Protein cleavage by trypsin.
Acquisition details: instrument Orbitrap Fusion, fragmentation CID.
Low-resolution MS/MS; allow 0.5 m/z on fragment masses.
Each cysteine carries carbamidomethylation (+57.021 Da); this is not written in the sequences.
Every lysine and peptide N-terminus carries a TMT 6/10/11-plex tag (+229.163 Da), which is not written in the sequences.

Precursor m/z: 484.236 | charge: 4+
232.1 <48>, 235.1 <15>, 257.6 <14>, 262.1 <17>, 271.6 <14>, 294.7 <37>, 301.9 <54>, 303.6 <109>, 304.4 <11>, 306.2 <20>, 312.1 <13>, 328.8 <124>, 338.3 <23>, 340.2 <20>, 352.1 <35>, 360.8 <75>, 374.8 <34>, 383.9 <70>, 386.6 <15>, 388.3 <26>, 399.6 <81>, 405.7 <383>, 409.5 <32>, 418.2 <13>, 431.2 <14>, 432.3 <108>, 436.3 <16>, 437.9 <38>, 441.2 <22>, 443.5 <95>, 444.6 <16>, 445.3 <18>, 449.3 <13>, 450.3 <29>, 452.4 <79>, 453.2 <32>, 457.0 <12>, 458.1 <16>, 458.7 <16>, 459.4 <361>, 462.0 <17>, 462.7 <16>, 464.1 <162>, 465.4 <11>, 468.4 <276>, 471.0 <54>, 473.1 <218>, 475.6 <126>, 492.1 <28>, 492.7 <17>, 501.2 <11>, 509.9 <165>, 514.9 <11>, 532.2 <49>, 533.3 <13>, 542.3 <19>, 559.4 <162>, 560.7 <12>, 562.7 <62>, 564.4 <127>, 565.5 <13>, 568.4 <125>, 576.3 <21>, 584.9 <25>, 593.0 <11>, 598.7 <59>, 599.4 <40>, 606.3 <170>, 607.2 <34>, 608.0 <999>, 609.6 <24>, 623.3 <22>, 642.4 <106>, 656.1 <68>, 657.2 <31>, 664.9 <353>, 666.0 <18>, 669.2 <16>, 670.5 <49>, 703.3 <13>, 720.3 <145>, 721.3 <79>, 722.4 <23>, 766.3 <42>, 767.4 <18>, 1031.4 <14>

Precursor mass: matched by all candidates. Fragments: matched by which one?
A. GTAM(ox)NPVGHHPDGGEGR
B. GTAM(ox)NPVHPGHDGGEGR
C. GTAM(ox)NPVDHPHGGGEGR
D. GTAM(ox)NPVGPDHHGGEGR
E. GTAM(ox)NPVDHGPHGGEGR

Best fit: C
Matched b and y ion counts: 18 for A, 22 for B, 26 for C, 20 for D and 24 for E.

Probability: 0.99
Peak assignments:
232.1: y2
532.2: y6
766.3: y8
383.9: y8++
452.4: y9++
509.9: y10++
559.4: y11++
608.0: y12++
405.7: y12+++
664.9: y13++
388.3: b2
459.4: b3
606.3: b4
303.6: b4++
720.3: b5
584.9: b9++
468.4: b11+++
568.4: b15+++
441.2: b3-H2O
443.5: y13+++ or y9-H2O++
533.3: y6 iso1
607.2: b4 iso1
721.3: b5 iso1
767.4: y8 iso1